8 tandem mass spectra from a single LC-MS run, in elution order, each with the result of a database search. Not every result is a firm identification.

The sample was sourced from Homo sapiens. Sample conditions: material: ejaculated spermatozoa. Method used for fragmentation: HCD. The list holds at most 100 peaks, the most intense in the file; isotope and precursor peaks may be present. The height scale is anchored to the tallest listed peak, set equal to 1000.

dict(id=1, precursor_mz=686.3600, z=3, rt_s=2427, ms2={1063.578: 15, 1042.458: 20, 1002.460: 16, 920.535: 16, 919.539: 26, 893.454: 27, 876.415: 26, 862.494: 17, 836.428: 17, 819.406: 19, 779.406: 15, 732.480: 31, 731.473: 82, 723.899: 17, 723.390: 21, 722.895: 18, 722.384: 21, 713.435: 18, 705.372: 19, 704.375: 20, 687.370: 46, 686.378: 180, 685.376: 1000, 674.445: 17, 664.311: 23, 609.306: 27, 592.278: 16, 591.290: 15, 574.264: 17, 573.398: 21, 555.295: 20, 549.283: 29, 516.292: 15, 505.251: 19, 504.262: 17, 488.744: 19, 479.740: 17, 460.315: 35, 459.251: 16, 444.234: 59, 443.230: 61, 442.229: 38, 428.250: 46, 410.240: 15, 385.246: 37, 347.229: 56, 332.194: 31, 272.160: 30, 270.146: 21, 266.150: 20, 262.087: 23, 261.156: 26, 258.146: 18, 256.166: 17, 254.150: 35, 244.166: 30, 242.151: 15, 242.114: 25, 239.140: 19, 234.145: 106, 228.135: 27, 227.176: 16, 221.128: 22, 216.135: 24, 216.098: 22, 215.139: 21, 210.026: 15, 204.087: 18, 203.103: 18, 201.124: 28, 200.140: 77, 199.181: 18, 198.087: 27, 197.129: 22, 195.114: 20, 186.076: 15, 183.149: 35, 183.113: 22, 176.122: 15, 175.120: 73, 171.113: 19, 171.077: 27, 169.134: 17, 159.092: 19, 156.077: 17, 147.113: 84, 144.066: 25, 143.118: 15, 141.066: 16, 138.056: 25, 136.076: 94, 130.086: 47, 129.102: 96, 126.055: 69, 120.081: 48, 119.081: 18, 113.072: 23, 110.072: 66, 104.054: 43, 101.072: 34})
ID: [+42.0106]-QLTHSLGGGTGSGMGTLLLSK [50%]; or [+42.0106]-QLTHSLGGGTGSGMGTLLISK [50%]
The sequence fits with Ile and with Leu.
Ions assigned (best match): 101.072 [imm Q], 104.054 [imm M], 110.072 [imm H], 129.102 [y1-H2O+], 130.086 [y1-NH3+], 147.113 [y1+], 171.077 [b1+], 198.087 [int. GGT-H2O], 216.098 [int. GGT], 216.135 [y2-H2O+], 228.135 [int. LGG], 234.145 [y2+], 254.150 [int. GTL-H2O], 256.166 [a2+], 258.146 [int. SLG], 266.150 [b2-H2O+], 272.160 [int. GTL], 347.229 [y3+], 385.246 [int. GTLL], 460.315 [y4+], 488.744 [b10-H2O++], 504.262 [b4-H2O+], 573.398 [y5+], 591.290 [b5-H2O+], 592.278 [b5-NH3+], 609.306 [b5+], 674.445 [y6+], 704.375 [b6-H2O+], 722.384 [b6+], 731.473 [y7+], 732.480 [y7+ isotope], 779.406 [b7+], 819.406 [b8-NH3+], 836.428 [b8+], 876.415 [b9-NH3+], 893.454 [b9+], 919.539 [y9+], 920.535 [y9+ isotope], 1063.578 [y11+]

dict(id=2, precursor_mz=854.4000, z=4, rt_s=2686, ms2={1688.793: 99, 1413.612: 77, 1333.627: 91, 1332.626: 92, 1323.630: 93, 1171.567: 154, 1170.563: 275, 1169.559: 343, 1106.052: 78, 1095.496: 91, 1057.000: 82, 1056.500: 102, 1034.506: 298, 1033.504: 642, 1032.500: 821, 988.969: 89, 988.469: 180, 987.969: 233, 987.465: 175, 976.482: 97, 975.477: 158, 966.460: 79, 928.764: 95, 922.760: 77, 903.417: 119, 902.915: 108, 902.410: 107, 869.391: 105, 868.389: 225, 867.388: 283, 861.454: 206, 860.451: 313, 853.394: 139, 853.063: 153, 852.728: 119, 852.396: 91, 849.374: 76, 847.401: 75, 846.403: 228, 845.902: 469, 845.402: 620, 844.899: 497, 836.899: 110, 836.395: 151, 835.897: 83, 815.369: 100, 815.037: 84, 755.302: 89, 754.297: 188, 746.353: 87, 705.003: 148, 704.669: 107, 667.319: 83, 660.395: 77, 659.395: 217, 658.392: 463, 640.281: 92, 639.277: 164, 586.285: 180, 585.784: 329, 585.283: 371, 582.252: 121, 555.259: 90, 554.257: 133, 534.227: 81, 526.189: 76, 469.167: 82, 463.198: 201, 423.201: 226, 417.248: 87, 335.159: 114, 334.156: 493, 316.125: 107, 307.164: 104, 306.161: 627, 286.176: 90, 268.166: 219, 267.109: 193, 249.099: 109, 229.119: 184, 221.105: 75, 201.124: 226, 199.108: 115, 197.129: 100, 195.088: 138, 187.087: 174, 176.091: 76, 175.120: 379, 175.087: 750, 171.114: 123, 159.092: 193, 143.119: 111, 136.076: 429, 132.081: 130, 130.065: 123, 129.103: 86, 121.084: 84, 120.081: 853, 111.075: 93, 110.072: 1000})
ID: [+42.0106]-GAKFWEVISDEHGIDPTGTYHGDSDLQLER [98%]
Order not fixed by the main ion series: G1-H12, G13-I14, P16-T19, S24-D25, L26-Q27, L28-E29
Ions assigned: 110.072 [imm H], 111.075 [imm H isotope], 120.081 [imm F], 121.084 [imm F isotope], 136.076 [imm Y], 143.119 [int. GI-CO], 159.092 [imm W], 171.114 [int. GI], 175.120 [y1+], 195.088 [int. HG], 199.108 [int. PT], 201.124 [int. IS], 229.119 [int. EV], 249.099 [int. EH-H2O], 267.109 [int. EH], 306.161 [int. FW-CO], 307.164 [int. FW-CO isotope], 334.156 [int. FW], 335.159 [int. FW isotope], 417.248 [y3+], 423.201 [int. HGID], 463.198 [int. FWE], 469.167 [int. SDEH], 585.283 [y10++], 585.784 [y10++ isotope], 586.285 [y10++ 2nd isotope], 658.392 [y5+], 659.395 [y5+ isotope], 660.395 [y5+ 2nd isotope], 835.897 [y15-H2O++], 836.395 [y15-NH3++], 836.899 [y15-NH3++ isotope], 844.899 [y15++], 845.402 [y15++ isotope], 845.902 [y15++ 2nd isotope], 846.403 [y15++ 3rd isotope], 852.396 [b23+++], 852.728 [b23+++ isotope], 853.063 [b23+++ 2nd isotope], 853.394 [b23+++ 3rd isotope], 860.451 [y7+], 861.454 [y7+ isotope], 902.410 [y16++], 902.915 [y16++ isotope], 903.417 [y16++ 2nd isotope], 975.477 [y8+], 976.482 [y8+ isotope], 987.465 [y18++], 987.969 [y18++ isotope], 988.469 [y18++ 2nd isotope], 988.969 [y18++ 3rd isotope], 1032.500 [y9+], 1033.504 [y9+ isotope], 1034.506 [y9+ 2nd isotope], 1169.559 [y10+], 1170.563 [y10+ isotope], 1171.567 [y10+ 2nd isotope], 1332.626 [y11+], 1333.627 [y11+ isotope], 1688.793 [y15+]

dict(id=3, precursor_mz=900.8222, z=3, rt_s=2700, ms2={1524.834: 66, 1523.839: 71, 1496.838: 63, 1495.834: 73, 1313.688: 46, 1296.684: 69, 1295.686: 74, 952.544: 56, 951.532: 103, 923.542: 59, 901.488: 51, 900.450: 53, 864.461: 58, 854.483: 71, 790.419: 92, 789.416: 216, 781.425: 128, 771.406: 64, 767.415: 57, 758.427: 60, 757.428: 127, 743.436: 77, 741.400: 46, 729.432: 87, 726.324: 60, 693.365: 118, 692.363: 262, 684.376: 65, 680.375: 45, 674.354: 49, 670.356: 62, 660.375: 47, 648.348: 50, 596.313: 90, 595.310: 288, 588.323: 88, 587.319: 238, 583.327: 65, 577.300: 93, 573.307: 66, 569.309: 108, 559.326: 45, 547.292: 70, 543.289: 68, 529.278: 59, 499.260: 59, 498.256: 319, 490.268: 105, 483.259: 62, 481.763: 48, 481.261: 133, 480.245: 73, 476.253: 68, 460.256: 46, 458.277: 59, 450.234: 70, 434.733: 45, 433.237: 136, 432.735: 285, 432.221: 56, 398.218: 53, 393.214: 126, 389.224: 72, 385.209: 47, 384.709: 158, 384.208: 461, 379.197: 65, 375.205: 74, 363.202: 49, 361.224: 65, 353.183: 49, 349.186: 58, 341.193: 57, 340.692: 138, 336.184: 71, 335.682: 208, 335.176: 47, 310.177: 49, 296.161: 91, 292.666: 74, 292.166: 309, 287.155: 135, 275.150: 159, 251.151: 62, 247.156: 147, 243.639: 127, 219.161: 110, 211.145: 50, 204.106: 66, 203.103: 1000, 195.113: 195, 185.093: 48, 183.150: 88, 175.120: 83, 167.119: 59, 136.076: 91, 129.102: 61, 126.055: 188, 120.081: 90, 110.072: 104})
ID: PPPSPPPPPPPPASPLPPPPPPPPPTPS [99%]
Order not fixed by the main ion series: P10-S14, P15-L16, P24-T26, P27-S28
Ions assigned: 167.119 [a2+], 185.093 [y2-H2O+], 195.113 [b2+], 203.103 [y2+], 204.106 [y2+ isotope], 292.166 [b3+], 296.161 [int. PPT], 353.183 [int. PPAS], 363.202 [int. PPPA], 379.197 [b4+], 393.214 [int. PPPT], 450.234 [int. PPPAS], 460.256 [int. PPPPA], 476.253 [b5+], 480.245 [y5-H2O+], 490.268 [int. PPPPT], 498.256 [y5+], 499.260 [y5+ isotope], 547.292 [int. PPPPAS], 573.307 [b6+], 577.300 [y6-H2O+], 583.327 [int. PPPPPP], 587.319 [int. PPPPPT], 588.323 [int. PPPPPT isotope], 595.310 [y6+], 596.313 [y6+ isotope], 670.356 [b7+], 674.354 [y7-H2O+], 692.363 [y7+], 693.365 [y7+ isotope], 767.415 [b8+], 771.406 [y8-H2O+], 789.416 [y8+], 790.419 [y8+ isotope], 864.461 [b9+], 1295.686 [b14-H2O+], 1296.684 [b14-H2O+ isotope], 1313.688 [b14+], 1495.834 [a16+], 1496.838 [a16+ isotope], 1523.839 [b16+], 1524.834 [b16+ isotope]

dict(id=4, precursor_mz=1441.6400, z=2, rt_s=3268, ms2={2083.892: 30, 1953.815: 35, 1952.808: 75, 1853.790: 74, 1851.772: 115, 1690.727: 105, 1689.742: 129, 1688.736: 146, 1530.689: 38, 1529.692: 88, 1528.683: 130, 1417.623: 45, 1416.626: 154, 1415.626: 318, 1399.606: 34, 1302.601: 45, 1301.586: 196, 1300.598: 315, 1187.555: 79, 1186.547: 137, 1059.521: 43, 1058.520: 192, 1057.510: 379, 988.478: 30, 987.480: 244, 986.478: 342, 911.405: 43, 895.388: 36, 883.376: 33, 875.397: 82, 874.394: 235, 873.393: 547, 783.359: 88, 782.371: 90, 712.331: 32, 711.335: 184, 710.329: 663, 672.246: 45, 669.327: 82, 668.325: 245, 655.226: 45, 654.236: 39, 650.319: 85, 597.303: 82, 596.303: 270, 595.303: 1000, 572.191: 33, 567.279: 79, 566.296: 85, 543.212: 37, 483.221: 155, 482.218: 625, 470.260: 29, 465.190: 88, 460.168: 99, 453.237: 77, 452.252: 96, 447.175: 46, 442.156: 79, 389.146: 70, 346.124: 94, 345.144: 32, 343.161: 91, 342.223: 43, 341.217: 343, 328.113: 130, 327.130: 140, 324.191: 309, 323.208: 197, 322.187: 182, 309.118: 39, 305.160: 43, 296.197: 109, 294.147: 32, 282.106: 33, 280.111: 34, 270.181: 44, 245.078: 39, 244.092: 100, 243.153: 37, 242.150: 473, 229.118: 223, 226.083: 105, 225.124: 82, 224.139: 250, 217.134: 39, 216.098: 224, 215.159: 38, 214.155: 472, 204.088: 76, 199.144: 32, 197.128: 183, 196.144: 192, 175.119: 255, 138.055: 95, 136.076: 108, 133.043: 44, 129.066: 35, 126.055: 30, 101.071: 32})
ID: QLVENTDETYC[+57.0215]IDNEALYDIC[+57.0215]FR at M+1 [90%]
Order not fixed by the main ion series: Q1-L2, N5-Y10, C11-I12
Ions assigned: 101.071 [a1+], 133.043 [imm C(cam)], 136.076 [imm Y], 175.119 [y1+], 214.155 [a2+], 215.159 [a2+ isotope], 216.098 [int. NT], 224.139 [b2-H2O+], 225.124 [b2-NH3+], 226.083 [int. EN-H2O], 229.118 [int. VE], 242.150 [b2+], 243.153 [b2+ isotope], 244.092 [int. EN], 245.078 [int. DE], 305.160 [y2-NH3+], 322.187 [y2+], 323.208 [b3-H2O+], 324.191 [b3-NH3+], 328.113 [int. TDE-H2O], 341.217 [b3+], 342.223 [b3+ isotope], 343.161 [int. VEN], 346.124 [int. TDE], 389.146 [int. C[+57.0215]ID], 447.175 [int. TDET], 452.252 [b4-H2O+], 453.237 [b4-NH3+], 460.168 [int. ENTD], 465.190 [y3-NH3+], 470.260 [b4+], 482.218 [y3+], 483.221 [y3+ isotope], 566.296 [b5-H2O+], 567.279 [b5-NH3+], 595.303 [y4+], 596.303 [y4+ isotope], 597.303 [y4+ 2nd isotope], 668.325 [b6-NH3+], 669.327 [b6-NH3+ isotope], 710.329 [y5+], 711.335 [y5+ isotope], 782.371 [b7-H2O+], 783.359 [b7-NH3+], 873.393 [y6+], 874.394 [y6+ isotope], 875.397 [y6+ 2nd isotope], 911.405 [b8-H2O+], 986.478 [y7+], 987.480 [y7+ isotope], 988.478 [y7+ 2nd isotope], 1057.510 [y8+], 1058.520 [y8+ isotope], 1059.521 [y8+ 2nd isotope], 1186.547 [y9+], 1187.555 [y9+ isotope], 1300.598 [y10+], 1415.626 [y11+], 1416.626 [y11+ isotope], 1417.623 [y11+ 2nd isotope], 1688.736 [y13+], 1689.742 [y13+ isotope]

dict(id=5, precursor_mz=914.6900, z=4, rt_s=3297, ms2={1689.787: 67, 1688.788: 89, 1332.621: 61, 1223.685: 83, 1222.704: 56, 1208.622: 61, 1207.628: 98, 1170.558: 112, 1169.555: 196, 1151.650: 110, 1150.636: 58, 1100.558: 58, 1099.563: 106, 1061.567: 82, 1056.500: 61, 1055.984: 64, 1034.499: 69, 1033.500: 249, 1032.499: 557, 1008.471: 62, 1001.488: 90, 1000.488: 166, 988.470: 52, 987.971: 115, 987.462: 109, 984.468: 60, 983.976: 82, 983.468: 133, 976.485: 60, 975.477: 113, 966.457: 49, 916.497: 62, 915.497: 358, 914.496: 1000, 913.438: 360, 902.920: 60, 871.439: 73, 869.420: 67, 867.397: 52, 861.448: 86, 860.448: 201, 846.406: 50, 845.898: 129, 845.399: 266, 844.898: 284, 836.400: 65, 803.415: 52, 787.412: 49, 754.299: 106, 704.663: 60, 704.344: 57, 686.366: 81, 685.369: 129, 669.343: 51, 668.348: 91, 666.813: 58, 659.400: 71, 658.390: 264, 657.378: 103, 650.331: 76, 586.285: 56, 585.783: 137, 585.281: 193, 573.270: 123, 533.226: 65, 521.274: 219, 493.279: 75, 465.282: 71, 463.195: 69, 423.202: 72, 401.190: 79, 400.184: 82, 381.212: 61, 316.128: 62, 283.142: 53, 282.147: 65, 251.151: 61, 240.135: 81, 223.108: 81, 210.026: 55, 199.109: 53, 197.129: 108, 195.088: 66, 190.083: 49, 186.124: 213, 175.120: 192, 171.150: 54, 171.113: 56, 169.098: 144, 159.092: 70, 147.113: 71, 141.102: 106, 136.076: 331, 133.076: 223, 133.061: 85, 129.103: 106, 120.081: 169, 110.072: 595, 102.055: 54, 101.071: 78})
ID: [+42.0106]-QIGAKFWEVISDEHGIDPTGTYHGDSDLQLER [90%]
Order not fixed by the main ion series: Q1-H14, G15-D17, P18-T21, S26-D27, L28-E31
Ions assigned: 101.071 [imm Q], 102.055 [imm E], 110.072 [imm H], 120.081 [imm F], 136.076 [imm Y], 159.092 [imm W], 175.120 [y1+], 423.202 [int. HGID], 463.195 [int. FWE], 585.281 [y10++], 585.783 [y10++ isotope], 586.285 [y10++ 2nd isotope], 658.390 [y5+], 666.813 [y11++], 844.898 [y15++], 845.399 [y15++ isotope], 845.898 [y15++ 2nd isotope], 846.406 [y15++ 3rd isotope], 860.448 [y7+], 861.448 [y7+ isotope], 975.477 [y8+], 976.485 [y8+ isotope], 987.462 [y18++], 987.971 [y18++ isotope], 988.470 [y18++ 2nd isotope], 1032.499 [y9+], 1033.500 [y9+ isotope], 1034.499 [y9+ 2nd isotope], 1169.555 [y10+], 1170.558 [y10+ isotope], 1332.621 [y11+], 1688.788 [y15+], 1689.787 [y15+ isotope]

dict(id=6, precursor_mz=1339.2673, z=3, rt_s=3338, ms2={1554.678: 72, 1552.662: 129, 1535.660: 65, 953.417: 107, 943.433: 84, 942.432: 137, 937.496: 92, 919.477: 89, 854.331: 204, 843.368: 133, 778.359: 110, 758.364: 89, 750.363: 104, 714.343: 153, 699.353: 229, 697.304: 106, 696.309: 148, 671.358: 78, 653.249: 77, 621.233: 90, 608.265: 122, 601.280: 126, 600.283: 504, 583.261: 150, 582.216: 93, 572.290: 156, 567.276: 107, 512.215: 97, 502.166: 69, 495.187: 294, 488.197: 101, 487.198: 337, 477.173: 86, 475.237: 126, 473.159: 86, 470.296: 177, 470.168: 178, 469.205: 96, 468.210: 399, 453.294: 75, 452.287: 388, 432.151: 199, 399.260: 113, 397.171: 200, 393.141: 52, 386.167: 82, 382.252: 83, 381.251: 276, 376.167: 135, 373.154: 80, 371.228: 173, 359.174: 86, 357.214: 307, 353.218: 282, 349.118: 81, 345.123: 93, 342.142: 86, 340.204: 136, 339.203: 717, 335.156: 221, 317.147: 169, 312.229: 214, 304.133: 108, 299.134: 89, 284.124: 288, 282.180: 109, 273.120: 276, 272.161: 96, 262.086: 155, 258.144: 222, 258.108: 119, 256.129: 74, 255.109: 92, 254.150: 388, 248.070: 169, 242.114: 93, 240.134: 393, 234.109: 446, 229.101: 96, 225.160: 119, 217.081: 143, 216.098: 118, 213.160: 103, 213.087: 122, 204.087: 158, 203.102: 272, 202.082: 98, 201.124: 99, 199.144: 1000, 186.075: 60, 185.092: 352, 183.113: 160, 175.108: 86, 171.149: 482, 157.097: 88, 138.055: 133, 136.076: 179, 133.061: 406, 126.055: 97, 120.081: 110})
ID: VVISAPSPDAPMFVM[+15.9949]GVNENDYNPGSMNIVSNASC[+57.0215]TTN [45%]; or VVISAPSPDAPM[+15.9949]FVMGVNENDYNPGSMNIVSNASC[+57.0215]TTN [35%]
Too few site-determining ions to place the modification firmly.
Ions assigned (best match): 120.081 [imm F], 133.061 [y1+], 136.076 [imm Y], 171.149 [a2+], 199.144 [b2+], 216.098 [y2-H2O+], 217.081 [y2-NH3+], 234.109 [y2+], 242.114 [int. PGS], 254.150 [int. ISA-H2O], 255.109 [int. SNA-H2O], 256.129 [int. SAP], 272.161 [int. ISA], 273.120 [int. SNA], 284.124 [int. PDA], 304.133 [int. VM[+15.9949]G], 312.229 [b3+], 317.147 [y3-H2O+], 335.156 [y3+], 349.118 [int. SC[+57.0215]T], 359.174 [int. MNI], 371.228 [int. VISA], 373.154 [int. PGSM], 376.167 [int. PMF], 381.251 [b4-H2O+], 382.252 [b4-H2O+ isotope], 393.141 [int. NDY], 397.171 [int. PSPD], 399.260 [b4+], 452.287 [b5-H2O+], 453.294 [b5-H2O+ isotope], 468.210 [int. PSPDA], 470.296 [b5+], 473.159 [int. NEND], 475.237 [int. PMFV], 477.173 [y4-H2O+], 487.198 [int. PGSMN], 488.197 [int. PGSMN isotope], 495.187 [y4+], 512.215 [int. PDAPM], 582.216 [y5+], 600.283 [int. PGSMNI], 653.249 [y6+], 854.331 [y8+], 919.477 [b10-H2O+], 937.496 [b10+], 1535.660 [y15-NH3+], 1552.662 [y15+]

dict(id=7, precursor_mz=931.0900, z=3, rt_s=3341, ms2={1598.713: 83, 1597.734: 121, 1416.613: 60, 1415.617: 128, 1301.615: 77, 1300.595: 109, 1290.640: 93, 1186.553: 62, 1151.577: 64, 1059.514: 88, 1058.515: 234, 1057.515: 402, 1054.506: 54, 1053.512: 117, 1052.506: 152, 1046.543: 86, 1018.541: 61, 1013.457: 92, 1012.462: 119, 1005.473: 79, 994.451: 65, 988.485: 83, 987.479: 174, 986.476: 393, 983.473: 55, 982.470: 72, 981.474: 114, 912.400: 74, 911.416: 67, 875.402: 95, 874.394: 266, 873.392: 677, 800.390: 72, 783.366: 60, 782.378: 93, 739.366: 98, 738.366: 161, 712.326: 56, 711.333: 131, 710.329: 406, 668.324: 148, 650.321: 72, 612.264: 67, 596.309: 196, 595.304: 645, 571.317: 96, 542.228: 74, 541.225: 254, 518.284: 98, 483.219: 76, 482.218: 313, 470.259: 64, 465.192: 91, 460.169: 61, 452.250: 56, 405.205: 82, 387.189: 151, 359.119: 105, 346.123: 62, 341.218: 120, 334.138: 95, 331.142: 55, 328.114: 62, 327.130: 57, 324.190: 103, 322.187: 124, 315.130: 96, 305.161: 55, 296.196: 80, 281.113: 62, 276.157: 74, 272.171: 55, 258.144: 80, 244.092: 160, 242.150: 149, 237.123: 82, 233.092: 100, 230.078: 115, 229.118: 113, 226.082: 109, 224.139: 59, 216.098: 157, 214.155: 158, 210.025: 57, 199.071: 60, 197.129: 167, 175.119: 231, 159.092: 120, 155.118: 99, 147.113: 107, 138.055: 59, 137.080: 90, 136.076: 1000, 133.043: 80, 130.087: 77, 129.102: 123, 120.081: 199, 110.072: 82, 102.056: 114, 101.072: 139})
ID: [-17.0265]-QLVENTDETYSIDNEALYDIC[+57.0215]FR [99%]
Order not fixed by the main ion series: Q1-V3, E4-T6, D7-E8, T9-I12
Ions assigned: 101.072 [imm Q], 102.056 [imm E], 120.081 [imm F], 133.043 [imm C(cam)], 136.076 [imm Y], 137.080 [imm Y isotope], 175.119 [y1+], 197.129 [a2+], 216.098 [int. NT], 226.082 [int. EN-H2O], 229.118 [int. VE], 230.078 [int. DN], 244.092 [int. EN], 296.196 [a3+], 305.161 [y2-NH3+], 315.130 [int. NEA], 322.187 [y2+], 324.190 [b3+], 328.114 [int. TDE-H2O], 346.123 [int. TDE], 359.119 [int. DNE], 460.169 [int. ENTD], 465.192 [y3-NH3+], 482.218 [y3+], 483.219 [y3+ isotope], 595.304 [y4+], 596.309 [y4+ isotope], 650.321 [b6-H2O+], 668.324 [b6+], 710.329 [y5+], 711.333 [y5+ isotope], 873.392 [y6+], 874.394 [y6+ isotope], 875.402 [y6+ 2nd isotope], 912.400 [b8+], 986.476 [y7+], 987.479 [y7+ isotope], 988.485 [y7+ 2nd isotope], 1057.515 [y8+], 1058.515 [y8+ isotope], 1059.514 [y8+ 2nd isotope], 1186.553 [y9+], 1300.595 [y10+], 1415.617 [y11+], 1416.613 [y11+ isotope], 1597.734 [y13-H2O+], 1598.713 [y13-NH3+]

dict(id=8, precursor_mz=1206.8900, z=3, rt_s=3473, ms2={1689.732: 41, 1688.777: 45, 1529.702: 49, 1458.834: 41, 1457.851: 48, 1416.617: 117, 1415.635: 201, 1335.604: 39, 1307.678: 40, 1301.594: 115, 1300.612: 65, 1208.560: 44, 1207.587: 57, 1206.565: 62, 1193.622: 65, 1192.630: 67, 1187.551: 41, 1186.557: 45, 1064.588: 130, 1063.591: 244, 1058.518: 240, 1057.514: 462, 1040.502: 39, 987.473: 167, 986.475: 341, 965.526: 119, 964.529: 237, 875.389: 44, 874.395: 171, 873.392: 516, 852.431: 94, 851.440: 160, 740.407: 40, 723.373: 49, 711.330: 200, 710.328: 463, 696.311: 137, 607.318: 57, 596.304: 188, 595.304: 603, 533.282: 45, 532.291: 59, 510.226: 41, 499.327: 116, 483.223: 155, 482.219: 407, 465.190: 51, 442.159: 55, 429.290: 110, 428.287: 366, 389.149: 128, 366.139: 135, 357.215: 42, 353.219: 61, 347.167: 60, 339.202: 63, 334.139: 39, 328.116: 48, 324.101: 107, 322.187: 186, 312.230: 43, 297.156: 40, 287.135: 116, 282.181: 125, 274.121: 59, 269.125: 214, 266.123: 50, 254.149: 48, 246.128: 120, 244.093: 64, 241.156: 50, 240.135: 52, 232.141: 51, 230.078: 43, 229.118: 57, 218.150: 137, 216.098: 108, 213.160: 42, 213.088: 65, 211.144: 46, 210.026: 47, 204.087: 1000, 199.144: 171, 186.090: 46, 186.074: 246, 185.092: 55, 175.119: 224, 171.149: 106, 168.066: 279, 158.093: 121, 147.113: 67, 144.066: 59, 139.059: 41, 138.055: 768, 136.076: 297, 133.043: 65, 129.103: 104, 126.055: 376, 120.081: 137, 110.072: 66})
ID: NATLSIHQLVENTDETYC[+57.0215]IDN[+0.9840]EALYDIC[+57.0215]FR [95%]
Order not fixed by the main ion series: N1-A2, L4-Y17
Ions assigned: 110.072 [imm H], 120.081 [imm F], 133.043 [imm C(cam)], 136.076 [imm Y], 158.093 [a2+], 175.119 [y1+], 186.090 [b2+], 269.125 [b3-H2O+], 287.135 [b3+], 322.187 [y2+], 389.149 [int. C[+57.0215]ID], 465.190 [y3-NH3+], 482.219 [y3+], 483.223 [y3+ isotope], 595.304 [y4+], 596.304 [y4+ isotope], 710.328 [y5+], 711.330 [y5+ isotope], 873.392 [y6+], 874.395 [y6+ isotope], 986.475 [y7+], 987.473 [y7+ isotope], 1040.502 [y8-NH3+], 1057.514 [y8+], 1058.518 [y8+ isotope], 1186.557 [y9+], 1187.551 [y9+ isotope], 1301.594 [y10+], 1416.617 [y11+], 1529.702 [y12+], 1689.732 [y13+]